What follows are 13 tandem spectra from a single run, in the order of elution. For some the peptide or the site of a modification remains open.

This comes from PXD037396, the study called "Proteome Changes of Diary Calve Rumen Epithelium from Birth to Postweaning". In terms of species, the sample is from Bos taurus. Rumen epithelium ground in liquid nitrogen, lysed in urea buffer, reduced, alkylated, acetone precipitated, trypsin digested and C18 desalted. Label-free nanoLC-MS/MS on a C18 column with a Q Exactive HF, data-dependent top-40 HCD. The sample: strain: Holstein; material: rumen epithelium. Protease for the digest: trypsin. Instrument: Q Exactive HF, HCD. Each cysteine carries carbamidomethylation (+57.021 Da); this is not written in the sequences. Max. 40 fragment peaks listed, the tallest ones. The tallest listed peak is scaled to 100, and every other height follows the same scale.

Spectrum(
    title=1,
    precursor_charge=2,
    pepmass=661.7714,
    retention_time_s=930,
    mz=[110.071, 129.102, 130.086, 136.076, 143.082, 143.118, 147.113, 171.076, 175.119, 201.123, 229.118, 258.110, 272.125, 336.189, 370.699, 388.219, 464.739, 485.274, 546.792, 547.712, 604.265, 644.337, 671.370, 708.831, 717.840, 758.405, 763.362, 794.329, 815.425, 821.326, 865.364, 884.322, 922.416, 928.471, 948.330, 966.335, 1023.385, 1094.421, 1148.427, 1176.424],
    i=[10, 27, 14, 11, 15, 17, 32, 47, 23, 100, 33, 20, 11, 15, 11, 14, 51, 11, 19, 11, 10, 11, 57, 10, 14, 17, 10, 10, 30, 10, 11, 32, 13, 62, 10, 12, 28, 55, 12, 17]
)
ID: DIASDTSGDYEK plus a sodium ion in place of a proton (+21.982 Da), site not determined
Assignment confidence: 0.90
Alternative assignments: none
Ions assigned:
- a_2, 201.123
- y_10, 1094.421
- b_2, 229.118
- b_9, 884.322
- y_1, 147.113
- y_9, 1023.385
- y_1-H2O, 129.102
- b_11, 1176.424
- y_1-NH3, 130.086
- a_11, 1148.427
- Y immonium, 136.076
- y_10++, 547.712
- y_7, 821.326
- y_11++, 604.265

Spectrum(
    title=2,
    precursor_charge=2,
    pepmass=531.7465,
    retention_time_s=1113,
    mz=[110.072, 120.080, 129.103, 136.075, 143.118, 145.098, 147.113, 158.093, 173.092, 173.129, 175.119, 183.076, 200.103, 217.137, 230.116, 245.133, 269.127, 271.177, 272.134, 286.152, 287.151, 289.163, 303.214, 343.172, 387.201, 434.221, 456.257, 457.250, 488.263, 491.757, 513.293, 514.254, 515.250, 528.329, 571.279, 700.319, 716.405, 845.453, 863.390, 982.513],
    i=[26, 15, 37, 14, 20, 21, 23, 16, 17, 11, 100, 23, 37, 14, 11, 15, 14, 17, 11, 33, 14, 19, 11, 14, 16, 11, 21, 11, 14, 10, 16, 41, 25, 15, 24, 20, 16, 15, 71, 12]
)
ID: AQYEDIAN(-nh3)R
Assignment confidence: 0.65
Alternative assignments: anything else 0.35
Ions assigned:
- y_1, 175.119
- y_7, 863.390
- b_2, 200.103
- y_5, 571.279
- b_2-NH3, 183.076
- y_4, 456.257
- y_6, 700.319
- y_1-NH3, 158.093
- y_3, 343.172
- Y immonium, 136.075
- y_2, 272.134

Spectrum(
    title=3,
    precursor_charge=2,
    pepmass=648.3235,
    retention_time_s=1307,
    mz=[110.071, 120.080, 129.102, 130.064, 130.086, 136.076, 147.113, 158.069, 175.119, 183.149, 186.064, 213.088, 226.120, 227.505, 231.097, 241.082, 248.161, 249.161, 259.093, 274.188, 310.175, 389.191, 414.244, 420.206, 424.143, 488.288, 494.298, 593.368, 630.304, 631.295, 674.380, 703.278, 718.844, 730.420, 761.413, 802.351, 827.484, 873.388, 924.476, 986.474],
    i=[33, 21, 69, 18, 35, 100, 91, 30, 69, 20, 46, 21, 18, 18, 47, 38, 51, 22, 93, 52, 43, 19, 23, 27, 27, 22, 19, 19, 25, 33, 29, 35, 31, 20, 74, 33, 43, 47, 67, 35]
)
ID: Q(-nh3)ENNPHVALYK
Assignment confidence: 0.30
Alternative assignments: QENN(-nh3)PHVALYK 0.20; QEN(-nh3)NPHVALYK 0.20; anything else 0.30
The peaks do not settle the modification site.
Ions assigned (top candidate):
- Y immonium, 136.076
- y_1, 147.113
- y_1-H2O, 129.102
- b_8, 873.388
- y_2, 310.175
- y_7, 827.484
- b_2, 241.082
- y_1-NH3, 130.086
- b_6, 703.278
- b_9, 986.474
- b_7, 802.351
- H immonium, 110.071
- y_7++, 414.244
- a_2, 213.088
- y_6, 730.420
- y_4, 494.298
- y_5, 593.368

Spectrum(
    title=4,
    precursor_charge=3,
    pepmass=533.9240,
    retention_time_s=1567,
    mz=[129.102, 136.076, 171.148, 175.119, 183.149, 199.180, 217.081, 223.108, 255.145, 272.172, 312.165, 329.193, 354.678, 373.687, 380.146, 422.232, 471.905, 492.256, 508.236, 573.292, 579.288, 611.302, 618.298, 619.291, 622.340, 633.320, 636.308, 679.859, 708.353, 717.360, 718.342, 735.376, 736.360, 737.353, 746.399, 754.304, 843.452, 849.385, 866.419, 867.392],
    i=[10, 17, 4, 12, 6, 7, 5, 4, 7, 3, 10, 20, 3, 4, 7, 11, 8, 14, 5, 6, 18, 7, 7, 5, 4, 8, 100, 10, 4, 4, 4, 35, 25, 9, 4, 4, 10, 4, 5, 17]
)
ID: none found

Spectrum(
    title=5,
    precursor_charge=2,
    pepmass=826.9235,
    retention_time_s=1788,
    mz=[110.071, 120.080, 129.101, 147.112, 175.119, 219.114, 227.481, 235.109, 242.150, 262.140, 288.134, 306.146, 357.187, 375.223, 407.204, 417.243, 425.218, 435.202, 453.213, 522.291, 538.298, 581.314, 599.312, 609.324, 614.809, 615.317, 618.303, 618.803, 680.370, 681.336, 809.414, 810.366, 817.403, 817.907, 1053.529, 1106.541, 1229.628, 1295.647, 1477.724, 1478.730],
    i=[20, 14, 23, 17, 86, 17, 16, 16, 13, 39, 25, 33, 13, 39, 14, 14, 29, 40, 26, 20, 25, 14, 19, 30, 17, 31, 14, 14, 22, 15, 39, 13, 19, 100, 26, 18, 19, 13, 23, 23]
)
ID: RAELEHQLEELER at M+1
Assignment confidence: 0.65
Alternative assignments: anything else 0.35
Ions assigned:
- prec-NH3++, 817.907
- y_1, 175.119
- y_8, 1053.529
- b_12 iso1, 1478.730
- b_12, 1477.724
- H immonium, 110.071
- b_5, 599.312
- b_10++ iso1, 618.803
- y_3, 417.243
- b_10++, 618.303
- b_3, 357.187
- y_10, 1295.647

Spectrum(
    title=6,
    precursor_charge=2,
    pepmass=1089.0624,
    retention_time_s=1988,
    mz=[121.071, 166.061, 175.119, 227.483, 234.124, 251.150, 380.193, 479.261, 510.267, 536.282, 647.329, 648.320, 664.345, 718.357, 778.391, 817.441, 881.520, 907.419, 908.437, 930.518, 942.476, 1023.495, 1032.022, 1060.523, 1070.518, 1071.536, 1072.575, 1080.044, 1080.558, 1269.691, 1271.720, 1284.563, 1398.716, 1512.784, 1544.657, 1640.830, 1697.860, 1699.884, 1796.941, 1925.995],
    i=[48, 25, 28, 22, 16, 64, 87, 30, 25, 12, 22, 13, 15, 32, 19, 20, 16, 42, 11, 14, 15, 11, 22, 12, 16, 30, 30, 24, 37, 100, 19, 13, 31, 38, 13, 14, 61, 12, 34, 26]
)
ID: IHEVGQNEPELLVAHAYTR at M+1
Assignment confidence: 0.99
Alternative assignments: none
Mods: none
Ions assigned:
- y_11, 1269.691
- b_3, 380.193
- b_2, 251.150
- y_15, 1697.860
- b_8, 907.419
- y_13, 1512.784
- y_16, 1796.941
- y_6, 718.357
- y_12, 1398.716
- b_4, 479.261
- y_1, 175.119
- y_17, 1925.995
- y_4, 510.267
- prec-NH3++, 1080.044
- y_18++, 1032.022
- y_5, 647.329
- y_7, 817.441
- b_7, 778.391
- b_6, 664.345
- b_17-NH3++, 942.476
- y_14, 1640.830
- y_8, 930.518
- b_5, 536.282
- y_18-NH3++, 1023.495

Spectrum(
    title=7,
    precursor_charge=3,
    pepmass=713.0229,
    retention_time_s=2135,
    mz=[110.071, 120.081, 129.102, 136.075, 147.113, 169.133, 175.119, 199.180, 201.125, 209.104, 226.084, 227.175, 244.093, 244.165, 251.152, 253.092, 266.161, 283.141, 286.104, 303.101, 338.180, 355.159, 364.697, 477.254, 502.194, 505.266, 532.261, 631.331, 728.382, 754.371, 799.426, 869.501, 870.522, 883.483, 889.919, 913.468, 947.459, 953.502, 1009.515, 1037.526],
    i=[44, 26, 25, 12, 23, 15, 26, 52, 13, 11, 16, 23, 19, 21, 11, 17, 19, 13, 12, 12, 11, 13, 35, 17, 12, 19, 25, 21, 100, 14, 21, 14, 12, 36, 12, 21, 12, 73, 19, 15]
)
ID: DSTLSLHLSTPANAPVGHYR at M+1
Assignment confidence: 0.45
Alternative assignments: DSTLSLHLSTPAN(deam)APVGHYR 0.30; anything else 0.25
Deamidation and a 13C precursor both add about 1 Da.
Ions assigned (top candidate):
- y_6, 728.382
- H immonium, 110.071
- y_6++, 364.697
- y_1, 175.119
- y_4, 532.261
- y_5, 631.331
- y_7, 799.426
- y_8, 913.468
- b_10-H2O, 1037.526
- b_7, 754.371
- PAN internal, 283.141
- b_3-H2O, 286.104
- Y immonium, 136.075
- y_2, 338.180

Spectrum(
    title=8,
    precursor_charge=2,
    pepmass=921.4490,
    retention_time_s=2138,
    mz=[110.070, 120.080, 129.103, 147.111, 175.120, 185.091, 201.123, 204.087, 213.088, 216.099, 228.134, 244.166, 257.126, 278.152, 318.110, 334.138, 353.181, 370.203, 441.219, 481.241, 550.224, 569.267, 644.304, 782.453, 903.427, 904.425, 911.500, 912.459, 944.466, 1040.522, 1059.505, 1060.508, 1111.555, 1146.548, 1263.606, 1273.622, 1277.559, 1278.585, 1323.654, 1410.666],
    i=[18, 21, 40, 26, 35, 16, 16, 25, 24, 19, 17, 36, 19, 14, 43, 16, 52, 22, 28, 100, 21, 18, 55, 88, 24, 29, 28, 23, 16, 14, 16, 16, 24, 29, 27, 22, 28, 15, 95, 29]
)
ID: AMDLSPDAEEPPATLGAR at M+1
Assignment confidence: 0.90
Alternative assignments: none
Mods: none
Ions assigned:
- y_13, 1323.654
- y_8, 782.453
- b_3, 318.110
- y_1, 175.120
- y_14, 1410.666
- y_9, 911.500
- y_11, 1111.555
- y_10, 1040.522

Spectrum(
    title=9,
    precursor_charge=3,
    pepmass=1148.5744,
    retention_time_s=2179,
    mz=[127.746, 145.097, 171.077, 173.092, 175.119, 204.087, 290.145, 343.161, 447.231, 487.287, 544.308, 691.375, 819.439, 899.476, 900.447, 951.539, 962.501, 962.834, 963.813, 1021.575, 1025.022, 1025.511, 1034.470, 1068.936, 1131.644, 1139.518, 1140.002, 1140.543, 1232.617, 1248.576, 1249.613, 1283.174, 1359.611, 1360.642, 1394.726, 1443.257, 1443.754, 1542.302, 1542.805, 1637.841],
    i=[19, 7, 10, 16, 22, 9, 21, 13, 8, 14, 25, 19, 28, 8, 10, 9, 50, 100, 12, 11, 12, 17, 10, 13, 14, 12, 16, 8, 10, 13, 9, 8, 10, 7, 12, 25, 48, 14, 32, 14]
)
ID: TASTPTPPQTGGGLEPQAN(deam)GETPQVAVVVRPDDR
Assignment confidence: 0.55
Alternative assignments: anything else 0.45
Ions assigned:
- y_15++, 819.439
- y_1, 175.119
- y_2, 290.145
- b_2, 173.092
- b_4-H2O, 343.161
- y_19++, 1025.022
- b_14-NH3, 1249.613
- a_2, 145.097

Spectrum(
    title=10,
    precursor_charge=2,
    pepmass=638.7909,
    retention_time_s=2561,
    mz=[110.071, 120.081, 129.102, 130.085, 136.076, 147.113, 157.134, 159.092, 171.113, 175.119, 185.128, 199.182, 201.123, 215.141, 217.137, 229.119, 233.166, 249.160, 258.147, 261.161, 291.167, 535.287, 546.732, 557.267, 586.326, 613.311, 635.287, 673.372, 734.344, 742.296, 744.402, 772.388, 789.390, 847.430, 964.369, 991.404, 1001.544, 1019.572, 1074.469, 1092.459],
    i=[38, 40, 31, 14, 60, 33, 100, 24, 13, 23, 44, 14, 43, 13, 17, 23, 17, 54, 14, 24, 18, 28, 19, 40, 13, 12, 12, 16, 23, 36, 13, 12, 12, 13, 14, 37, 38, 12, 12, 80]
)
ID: AITGFDDPFSGK plus a sodium ion in place of a proton (+21.982 Da), site not determined
Assignment confidence: 0.40
Alternative assignments: anything else 0.60
Ions assigned:
- a_2, 157.134
- y_10, 1092.459
- b_2, 185.128
- F immonium, 120.081
- y_9, 991.404
- b_7, 742.296
- y_1, 147.113
- y_1-H2O, 129.102
- y_5, 535.287
- y_10++, 546.732
- y_3, 291.167
- y_1-NH3, 130.085

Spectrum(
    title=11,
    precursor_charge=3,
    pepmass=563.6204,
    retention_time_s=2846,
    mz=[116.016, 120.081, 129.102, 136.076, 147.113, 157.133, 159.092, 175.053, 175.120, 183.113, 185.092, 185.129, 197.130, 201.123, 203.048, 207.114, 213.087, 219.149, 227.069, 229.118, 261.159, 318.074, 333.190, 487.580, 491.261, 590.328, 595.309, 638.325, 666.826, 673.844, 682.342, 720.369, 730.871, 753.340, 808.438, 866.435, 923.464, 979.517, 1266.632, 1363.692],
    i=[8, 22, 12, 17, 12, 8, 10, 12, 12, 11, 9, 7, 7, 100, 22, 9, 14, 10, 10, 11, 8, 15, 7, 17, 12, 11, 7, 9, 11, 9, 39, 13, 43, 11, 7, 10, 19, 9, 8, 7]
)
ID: DLPPDTALLDLQNNK, carrying a sodium ion in place of a proton (+21.982 Da) at an undetermined site
Assignment confidence: 0.90
Alternative assignments: none
Ions assigned:
- a_2, 201.123
- y_13++, 730.871
- y_12++, 682.342
- y_13+++, 487.580
- PD internal, 213.087
- y_1, 147.113
- y_1-H2O, 129.102
- b_2, 229.118
- y_7, 866.435
- y_8, 979.517
- PD-CO internal, 185.092
- y_2, 261.159
- AL-CO internal, 157.133
- y_11, 1266.632
- PPDTAL internal, 595.309
- AL internal, 185.129
- y_12, 1363.692

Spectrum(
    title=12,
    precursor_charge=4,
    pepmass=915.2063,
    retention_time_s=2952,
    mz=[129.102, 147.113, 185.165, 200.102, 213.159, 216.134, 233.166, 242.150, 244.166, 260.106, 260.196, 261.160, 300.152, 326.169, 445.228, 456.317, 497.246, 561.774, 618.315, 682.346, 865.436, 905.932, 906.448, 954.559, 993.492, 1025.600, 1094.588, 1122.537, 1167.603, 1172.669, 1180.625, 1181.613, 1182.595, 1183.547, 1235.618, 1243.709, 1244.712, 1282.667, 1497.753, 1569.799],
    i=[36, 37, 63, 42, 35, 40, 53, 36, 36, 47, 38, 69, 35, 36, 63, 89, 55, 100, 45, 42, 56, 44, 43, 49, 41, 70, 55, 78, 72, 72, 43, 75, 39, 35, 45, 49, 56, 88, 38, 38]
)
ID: KLHDEEIQELQAQIQEQHVQIDMDVSKPDLT
Assignment confidence: 0.60
Alternative assignments: anything else 0.40
Ions assigned:
- b_9++, 561.774
- b_9, 1122.537
- y_4, 445.228
- b_7, 865.436
- b_8++, 497.246
- b_10++, 618.315
- b_10, 1235.618
- b_11++, 682.346
- b_8, 993.492
- PDL internal, 326.169

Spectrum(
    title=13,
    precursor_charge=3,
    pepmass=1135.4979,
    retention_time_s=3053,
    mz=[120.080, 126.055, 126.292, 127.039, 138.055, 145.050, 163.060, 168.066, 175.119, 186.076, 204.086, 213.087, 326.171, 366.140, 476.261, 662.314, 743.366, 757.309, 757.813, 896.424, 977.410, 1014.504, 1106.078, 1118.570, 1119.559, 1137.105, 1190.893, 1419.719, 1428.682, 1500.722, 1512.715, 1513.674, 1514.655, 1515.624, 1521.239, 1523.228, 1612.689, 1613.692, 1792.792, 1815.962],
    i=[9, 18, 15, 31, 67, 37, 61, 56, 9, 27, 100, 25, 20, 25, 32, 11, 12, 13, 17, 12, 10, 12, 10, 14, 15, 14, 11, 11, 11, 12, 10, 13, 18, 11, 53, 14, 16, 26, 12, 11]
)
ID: TPKPEDIDEEEDDVPDLVEN(deam)FDEASKNEAN
Assignment confidence: 0.35
Alternative assignments: TPKPEDIDEEEDDVPDLVENFDEASKNEAN at M+1 0.20; anything else 0.45
Deamidation and a 13C precursor both add about 1 Da.
Ions assigned (top candidate):
- b_14 iso1, 1613.692
- b_13++ iso1, 757.813
- b_14, 1612.689
- b_13++, 757.309
- y_16, 1792.792
- b_8, 896.424
- y_6, 662.314
- y_9, 977.410
- F immonium, 120.080